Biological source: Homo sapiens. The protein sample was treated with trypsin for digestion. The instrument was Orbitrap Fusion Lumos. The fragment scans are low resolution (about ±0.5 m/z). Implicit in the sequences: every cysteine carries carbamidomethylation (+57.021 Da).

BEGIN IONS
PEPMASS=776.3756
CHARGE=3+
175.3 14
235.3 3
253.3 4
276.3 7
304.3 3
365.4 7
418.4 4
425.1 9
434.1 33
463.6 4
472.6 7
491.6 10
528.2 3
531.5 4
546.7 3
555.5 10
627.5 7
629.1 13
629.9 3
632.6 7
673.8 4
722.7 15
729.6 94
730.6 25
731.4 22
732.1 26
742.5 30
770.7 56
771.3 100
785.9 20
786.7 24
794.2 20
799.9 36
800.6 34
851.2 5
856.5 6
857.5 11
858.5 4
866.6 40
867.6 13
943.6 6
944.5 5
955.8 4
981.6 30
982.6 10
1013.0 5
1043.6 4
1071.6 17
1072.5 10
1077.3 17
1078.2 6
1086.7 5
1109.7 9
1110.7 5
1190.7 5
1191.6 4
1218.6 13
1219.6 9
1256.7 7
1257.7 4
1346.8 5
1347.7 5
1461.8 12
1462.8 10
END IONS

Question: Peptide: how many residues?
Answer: A total of 19 residues.

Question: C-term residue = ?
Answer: Arginine, written R.

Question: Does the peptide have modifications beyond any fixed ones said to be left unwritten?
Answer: The answer is no.

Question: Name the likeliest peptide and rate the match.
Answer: RINNEDNSQFKDHPTLNER (confident, 99%)

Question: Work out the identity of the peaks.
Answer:
mz,ion
729.6,y6
770.7,precursor-H2O³⁺
866.6,y7
799.9,b13²⁺
434.1,y7²⁺
981.6,y8
742.5,b6
730.6,y6 isotope
1071.6,b9
1077.3,b18²⁺ or y18-H2O²⁺
722.7,b12-H2O²⁺
175.3,y1
867.6,y7 isotope
1218.6,b10
629.1,y10²⁺
1461.8,b12
982.6,y8 isotope
1462.8,b12 isotope
555.5,y9²⁺
1072.5,b9 isotope
491.6,y12³⁺ or y8²⁺
1109.7,y9
1219.6,b10 isotope
627.5,b5
1256.7,y10
365.4,y6²⁺
632.6,y5
856.5,b7
943.6,b8
851.2,y14²⁺
1347.7,b11 isotope
1346.8,b11
1110.7,y9 isotope
944.5,b8 isotope
253.3,b2-NH3
673.8,b11²⁺
531.5,y4
955.8,b16²⁺
1257.7,y10 isotope
418.4,y3
304.3,y2

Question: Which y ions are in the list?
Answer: y1, y2, y3, y4, y5, y6, y7, y8, y9, y10 and y14.

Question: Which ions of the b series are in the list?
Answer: b5, b6, b7, b8, b9, b10, b11, b12, b13 and b16.

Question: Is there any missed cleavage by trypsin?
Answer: The sequence shows 2: after R1 and K11.